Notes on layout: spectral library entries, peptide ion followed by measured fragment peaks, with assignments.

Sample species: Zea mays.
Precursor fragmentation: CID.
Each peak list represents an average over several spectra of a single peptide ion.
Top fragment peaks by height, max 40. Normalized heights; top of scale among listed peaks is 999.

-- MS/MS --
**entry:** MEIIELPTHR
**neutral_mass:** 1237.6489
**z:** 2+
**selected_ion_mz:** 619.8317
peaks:
233.094	52 <a(2)>
245.071	47
261.090	174 <b(2)>
262.079	44
300.145	51
374.171	280 <b(3)>
413.218	46 <y(3)>
433.242	48 <y(7)++>
450.242	59
459.259	46 <a(4)>
485.252	68 <int EIIE>
487.253	105 <b(4)>
492.254	44 <y(4)-H2O>
510.271	603 <y(4)>
526.771	47
542.765	79
543.308	126
556.731	89
558.275	62
589.291	54
591.285	96
597.301	68
611.812	97
612.310	123
616.297	75 <b(5)>
617.288	47
623.352	496 <y(5)>
654.424	90
701.375	45
734.382	48 <y(6)-H2O>
735.386	58
741.341	48
752.393	999 <y(6)>
848.462	69 <y(7)-NH3>
865.473	881 <y(7)>
867.459	46
929.440	67
978.563	308 <y(8)>
980.551	56
1108.616	86
Match probability: 0.99